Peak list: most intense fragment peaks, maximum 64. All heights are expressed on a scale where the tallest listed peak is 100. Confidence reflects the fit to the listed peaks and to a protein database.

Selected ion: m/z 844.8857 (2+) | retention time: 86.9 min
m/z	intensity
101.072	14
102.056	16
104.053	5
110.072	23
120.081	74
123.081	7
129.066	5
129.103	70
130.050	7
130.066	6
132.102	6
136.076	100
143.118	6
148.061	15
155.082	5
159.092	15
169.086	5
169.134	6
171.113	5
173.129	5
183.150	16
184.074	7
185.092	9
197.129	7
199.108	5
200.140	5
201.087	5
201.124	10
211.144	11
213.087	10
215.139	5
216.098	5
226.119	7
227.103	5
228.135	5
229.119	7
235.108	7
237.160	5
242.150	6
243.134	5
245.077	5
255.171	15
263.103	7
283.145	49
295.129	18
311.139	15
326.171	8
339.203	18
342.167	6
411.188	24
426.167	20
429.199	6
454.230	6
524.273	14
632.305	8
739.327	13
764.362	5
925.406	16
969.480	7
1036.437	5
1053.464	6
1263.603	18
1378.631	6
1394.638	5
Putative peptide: YFDPLQWKNSDFE
Match confidence: 0.99
Next best: none
Modified residues: none
Elemental formula: C80H105N17O24
Precursor mass error: +3.0 ppm
Intensity explained: 62%
Backbone bonds with an ion: 7 of 12
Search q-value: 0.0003
Protein's organism: Mus musculus
Precursor neutral mass: 1687.757 Da
Ion assignments:
101.072	14	immonium Q
102.056	16	immonium E
104.053	5	?
110.072	23	?
120.081	74	immonium F
123.081	7	?
129.066	5	?
129.103	70	?
130.050	7	y1-H2O
130.066	6	?
132.102	6	?
136.076	100	immonium Y
143.118	6	?
148.061	15	y1
155.082	5	?
159.092	15	immonium W
169.086	5	?
169.134	6	?
171.113	5	?
173.129	5	?
183.150	16	PL-CO internal
184.074	7	?
185.092	9	DP-CO internal
197.129	7	?
199.108	5	?
200.140	5	?
201.087	5	?
201.124	10	?
211.144	11	PL internal
213.087	10	DP internal
215.139	5	?
216.098	5	?
226.119	7	?
227.103	5	?
228.135	5	?
229.119	7	?
235.108	7	FD-CO internal
237.160	5	?
242.150	6	LQ internal
243.134	5	?
245.077	5	?
255.171	15	?
263.103	7	FD internal
283.145	49	a2
295.129	18	y2
311.139	15	b2
326.171	8	DPL internal
339.203	18	PLQ internal
342.167	6	?
411.188	24	?
426.167	20	b3
429.199	6	?
454.230	6	DPLQ internal
524.273	14	?
632.305	8	y10 2+
739.327	13	y6
764.362	5	b6
925.406	16	y7
969.480	7	?
1036.437	5	y8-NH3
1053.464	6	y8
1263.603	18	y10
1378.631	6	y11
1394.638	5	b11

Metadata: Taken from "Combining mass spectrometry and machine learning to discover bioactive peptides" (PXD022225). This sample is of Mus musculus origin. The sample: material: brain; strain: C57BL/KS; genotype: Lepr db/+; health: lean control; time: age 15 weeks. No protease was used to prepare these peptides. Precursors were fragmented using HCD.